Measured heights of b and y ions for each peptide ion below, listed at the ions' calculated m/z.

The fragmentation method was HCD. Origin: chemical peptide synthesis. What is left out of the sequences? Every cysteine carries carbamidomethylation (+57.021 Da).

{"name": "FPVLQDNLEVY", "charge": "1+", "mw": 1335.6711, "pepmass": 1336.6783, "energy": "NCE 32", "data": [[1155.604,15.9,"b10"],[1056.536,76.3,"b9"],[927.493,66.8,"b8"],[814.409,69.1,"b7"],[700.366,94.6,"b6"],[585.340,69.0,"b5"],[457.281,78.7,"b4"],[344.197,100.0,"b3"],[245.128,58.0,"b2"]]}

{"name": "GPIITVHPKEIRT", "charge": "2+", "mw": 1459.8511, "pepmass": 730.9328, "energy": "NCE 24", "data": [[1193.700,16.3,"y10"],[1080.616,44.2,"y9"],[1072.615,18.1,"b10"],[979.568,30.6,"y8"],[880.500,80.8,"y7"],[743.441,100.0,"y6"],[718.425,56.5,"b7"],[702.422,6.4,"y12++"],[597.354,52.2,"y10++"],[593.353,25.7,"b11++"],[581.366,15.4,"b6"],[540.812,24.2,"y9++"],[518.293,5.0,"y4"],[482.297,14.2,"b5"],[440.754,9.3,"y7++"],[389.251,50.5,"y3"],[381.250,14.7,"b4"],[276.167,7.9,"y2"],[268.166,34.5,"b3"],[155.081,10.1,"b2"]]}

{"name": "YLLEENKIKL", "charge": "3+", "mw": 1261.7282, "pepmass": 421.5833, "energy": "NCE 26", "data": [[986.588,4.3,"y8"],[873.504,34.2,"y7"],[744.461,27.2,"y6"],[615.419,8.4,"y5"],[550.340,39.8,"y9++"],[501.376,3.5,"y4"],[493.798,100.0,"y8++"],[437.256,17.8,"y7++"],[373.281,4.2,"y3"],[372.734,1.9,"y6++"],[308.213,4.4,"y5++"],[277.155,18.3,"b2"],[260.197,13.6,"y2"],[132.102,11.2,"y1"]]}

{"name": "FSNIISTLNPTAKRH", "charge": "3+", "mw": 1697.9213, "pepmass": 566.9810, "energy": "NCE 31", "data": [[1237.701,2.3,"y11"],[1124.617,8.4,"y10"],[1037.585,2.7,"y9"],[936.537,4.7,"y8"],[823.453,18.6,"y7"],[776.434,16.2,"y14++"],[763.398,0.8,"b7"],[732.918,20.7,"y13++"],[709.410,45.7,"y6"],[694.383,1.0,"b13++"],[675.896,18.3,"y12++"],[662.351,0.5,"b6"],[619.354,100.0,"y11++"],[612.358,4.7,"y5"],[575.319,2.2,"b5"],[562.812,82.3,"y10++"],[519.296,15.8,"y9++"],[511.310,6.2,"y4"],[468.772,7.4,"y8++"],[462.235,14.9,"b4"],[440.273,4.0,"y3"],[412.230,12.0,"y7++"],[355.209,12.2,"y6++"],[349.151,38.2,"b3"],[312.178,5.4,"y2"],[306.682,0.6,"y5++"],[235.108,19.1,"b2"],[156.077,33.9,"y1"]]}

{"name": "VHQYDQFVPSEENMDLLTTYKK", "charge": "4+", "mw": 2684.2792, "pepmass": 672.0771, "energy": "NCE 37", "data": [[1571.762,13.9,"y13"],[1484.730,8.4,"y12"],[1355.688,13.3,"y11"],[1226.645,14.3,"y10"],[1112.602,11.6,"y9"],[981.562,29.2,"y8"],[918.410,74.9,"b7"],[866.535,18.6,"y7"],[834.911,39.4,"y14++"],[771.342,100.0,"b6"],[753.451,28.8,"y6"],[643.283,40.0,"b5"],[640.366,46.9,"y5"],[539.319,29.0,"y4"],[528.257,13.9,"b4"],[438.271,21.6,"y3"],[365.193,53.3,"b3"],[322.145,11.3,"b5++"],[275.208,34.8,"y2"],[237.135,52.0,"b2"],[147.113,44.0,"y1"]]}